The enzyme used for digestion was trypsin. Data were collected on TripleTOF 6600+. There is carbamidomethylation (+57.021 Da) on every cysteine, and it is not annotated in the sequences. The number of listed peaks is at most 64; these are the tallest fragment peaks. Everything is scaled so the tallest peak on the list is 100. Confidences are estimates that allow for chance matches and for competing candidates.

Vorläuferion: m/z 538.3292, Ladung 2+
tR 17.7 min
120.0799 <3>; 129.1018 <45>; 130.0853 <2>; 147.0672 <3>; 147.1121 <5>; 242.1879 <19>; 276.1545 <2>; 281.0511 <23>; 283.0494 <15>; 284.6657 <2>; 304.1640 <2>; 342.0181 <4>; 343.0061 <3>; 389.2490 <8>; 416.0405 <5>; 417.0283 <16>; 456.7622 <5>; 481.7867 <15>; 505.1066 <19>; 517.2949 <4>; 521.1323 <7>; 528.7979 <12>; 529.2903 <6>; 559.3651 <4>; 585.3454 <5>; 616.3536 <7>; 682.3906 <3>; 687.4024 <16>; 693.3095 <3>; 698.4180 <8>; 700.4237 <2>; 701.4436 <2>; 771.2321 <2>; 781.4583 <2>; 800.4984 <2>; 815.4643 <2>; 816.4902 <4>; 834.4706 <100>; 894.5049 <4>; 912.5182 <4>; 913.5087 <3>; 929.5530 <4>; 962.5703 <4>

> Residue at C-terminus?
Lysine (K)

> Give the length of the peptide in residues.
Its length is 9 residues.

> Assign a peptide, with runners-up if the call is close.
LKFAVQIEK, 0.99

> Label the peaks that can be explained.
147.11 [y1], 276.15 [y2], 517.29 [y4], 687.40 [y6], 834.47 [y7], 962.57 [y8], 481.79 [y8²⁺], 242.19 [b2], 389.25 [b3], 559.37 [b5], 800.50 [b7], 929.55 [b8], 129.10 [y1-H2O], 130.09 [y1-NH3], 912.52 [b8-NH3], 456.76 [b8-NH3²⁺], 120.08 [immonium F]